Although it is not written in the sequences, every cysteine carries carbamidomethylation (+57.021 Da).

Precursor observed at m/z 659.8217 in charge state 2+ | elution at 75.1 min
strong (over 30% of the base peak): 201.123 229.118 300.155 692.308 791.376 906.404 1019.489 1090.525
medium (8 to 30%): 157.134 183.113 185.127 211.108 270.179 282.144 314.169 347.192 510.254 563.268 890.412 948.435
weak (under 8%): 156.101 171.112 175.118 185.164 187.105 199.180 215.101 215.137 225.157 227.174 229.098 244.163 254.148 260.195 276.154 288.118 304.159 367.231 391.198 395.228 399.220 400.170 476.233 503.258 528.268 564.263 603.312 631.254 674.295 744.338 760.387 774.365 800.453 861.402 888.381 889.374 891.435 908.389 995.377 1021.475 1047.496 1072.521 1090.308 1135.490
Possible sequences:
  EVALDVESEAEK (confidence 0.99)
Modifications: none | Elemental formula: C55H91N13O24 | Calculated mass: 1317.6300 Da | Error: -0.9 ppm | Cleavages seen: 9 of 11 | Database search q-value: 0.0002 | From protein: PspA/IM30 family protein (aq_1345, O67361) | Observed mass: 1317.629 Da | Cleavage: one end was not made by the enzyme
Peaks accounted for: internal-AL-CO at 157.134; internal-VA at 171.112; internal-AL at 185.127; internal-DV-CO at 187.105; a2 at 201.123; b2-H2O at 211.108; internal-DV at 215.101; b2 at 229.118; y2 at 276.154; b3-H2O at 282.144; internal-SEA at 288.118; b3 at 300.155; y3 at 347.192; b4-H2O at 395.228; internal-VALD at 399.220; y4 at 476.233; b5 at 528.268; y5 at 563.268; y6-H2O at 674.295; y6 at 692.308; y7 at 791.376; y8-NH3 at 889.374; y8 at 906.404; y9 at 1019.489; y10-H2O at 1072.521; y10 at 1090.525

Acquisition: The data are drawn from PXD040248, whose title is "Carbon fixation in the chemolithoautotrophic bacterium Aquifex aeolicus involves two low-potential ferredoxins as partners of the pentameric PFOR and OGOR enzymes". Origin (species): Aquifex aeolicus. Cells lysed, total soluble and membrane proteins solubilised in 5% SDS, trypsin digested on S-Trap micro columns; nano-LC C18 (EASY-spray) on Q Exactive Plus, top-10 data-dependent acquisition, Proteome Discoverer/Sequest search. Sample details: strain: VF5; material: cells; medium: SME mineral medium with thiosulfate under H2/CO2; time: late exponential phase; extract: total protein extract (5% SDS), S-Trap digestion. Proteolysis was carried out with trypsin. Fragmentation by HCD.